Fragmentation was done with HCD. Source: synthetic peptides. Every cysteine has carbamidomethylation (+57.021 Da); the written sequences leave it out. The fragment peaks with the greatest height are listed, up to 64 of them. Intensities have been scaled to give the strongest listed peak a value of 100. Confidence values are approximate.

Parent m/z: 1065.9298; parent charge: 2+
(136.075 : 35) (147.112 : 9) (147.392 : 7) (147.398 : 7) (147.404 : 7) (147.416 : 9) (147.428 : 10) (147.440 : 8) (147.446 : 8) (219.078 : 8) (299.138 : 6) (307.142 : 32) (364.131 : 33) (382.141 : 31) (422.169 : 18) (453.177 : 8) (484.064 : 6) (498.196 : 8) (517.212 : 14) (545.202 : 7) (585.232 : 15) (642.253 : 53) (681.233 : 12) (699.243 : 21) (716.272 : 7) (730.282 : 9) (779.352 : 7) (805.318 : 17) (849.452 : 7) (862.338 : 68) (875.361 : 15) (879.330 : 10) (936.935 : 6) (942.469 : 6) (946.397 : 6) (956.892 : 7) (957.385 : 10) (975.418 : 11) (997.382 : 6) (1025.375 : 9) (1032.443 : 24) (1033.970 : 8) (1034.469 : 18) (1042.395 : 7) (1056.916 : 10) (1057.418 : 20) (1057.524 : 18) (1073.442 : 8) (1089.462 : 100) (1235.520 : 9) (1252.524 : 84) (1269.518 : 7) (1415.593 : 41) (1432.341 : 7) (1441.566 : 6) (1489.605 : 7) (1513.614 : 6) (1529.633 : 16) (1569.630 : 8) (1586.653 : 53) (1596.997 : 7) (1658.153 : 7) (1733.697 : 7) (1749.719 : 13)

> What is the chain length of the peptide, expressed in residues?
18 amino acid residues.

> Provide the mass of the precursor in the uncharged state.
Subtract 1.00728 from the m/z and multiply the result by 2: 2129.845 Da.

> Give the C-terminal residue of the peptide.
It is lysine (K).

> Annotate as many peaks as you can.
y10 1089.462, y11 1252.524, y7 862.338, y14 1586.653, y5 642.253, y12 1415.593, Imm-Y 136.075, b3-18 364.131, y2 307.142, b3 382.141, y9 1032.443, b6-17 699.243, precursor-17^2+ 1057.418, y3 422.169, y6 805.318, y13 1529.633, y15^2+ 875.361, y4 585.232, a4 517.212, y15 1749.719, y8 975.418, y16^2+ isotope 957.385, precursor-18^2+ 1056.916, b7 879.330, b8-17 1025.375, y1 147.112, y14-17 1569.630, internal YYGN 498.196, b2 219.078, b13 1489.605, b4 545.202, b6 716.272, b8 1042.395, b11 1269.518, y16^2+ 956.892

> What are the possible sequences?
MSYYGNYYGGLGYGYDCK - very strong

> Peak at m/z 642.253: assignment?
The peak at m/z 642.253 is assigned to y5, which represents the last 5 residues (GYDCK), charge 1+.

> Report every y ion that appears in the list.
y1, y2, y3, y4, y5, y6, y7, y8, y9, y10, y11, y12, y13, y14, y15 and y16.